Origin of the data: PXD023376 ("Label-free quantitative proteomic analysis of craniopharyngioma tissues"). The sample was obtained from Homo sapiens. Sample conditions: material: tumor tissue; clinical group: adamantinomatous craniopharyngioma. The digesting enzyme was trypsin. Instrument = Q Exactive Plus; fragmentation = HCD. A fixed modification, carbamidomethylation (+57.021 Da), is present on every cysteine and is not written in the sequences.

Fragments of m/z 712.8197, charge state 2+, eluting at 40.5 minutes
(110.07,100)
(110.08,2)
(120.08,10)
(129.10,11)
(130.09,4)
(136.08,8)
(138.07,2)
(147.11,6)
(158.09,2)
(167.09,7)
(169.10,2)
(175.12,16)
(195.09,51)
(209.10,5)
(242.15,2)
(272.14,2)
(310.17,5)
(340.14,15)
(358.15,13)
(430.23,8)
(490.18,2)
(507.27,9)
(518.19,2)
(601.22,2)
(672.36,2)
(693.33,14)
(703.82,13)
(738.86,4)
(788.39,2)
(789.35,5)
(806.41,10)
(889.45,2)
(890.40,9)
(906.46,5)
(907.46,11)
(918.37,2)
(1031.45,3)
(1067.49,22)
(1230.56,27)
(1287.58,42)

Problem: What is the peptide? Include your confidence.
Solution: HGYCTLGEAFNR
Est. probability: 0.99
Not ruled out: none found

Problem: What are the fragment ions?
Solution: 110.07 is imm. H, 120.08 is imm. F, 136.08 is imm. Y, 158.09 is y1-17, 167.09 is a2, 175.12 is y1, 195.09 is b2, 272.14 is y2-17, 340.14 is b3-18, 358.15 is b3, 507.27 is y4, 601.22 is b5-18, 693.33 is y6, 703.82 is precursor-18^2+, 806.41 is y7, 889.45 is y8-18, 907.46 is y8, 918.37 is b8, 1067.49 is y9, 1230.56 is y10, 1287.58 is y11

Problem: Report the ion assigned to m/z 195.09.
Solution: At m/z 195.09 the ion is b2, which denotes the first 2 residues (HG), charge 1+.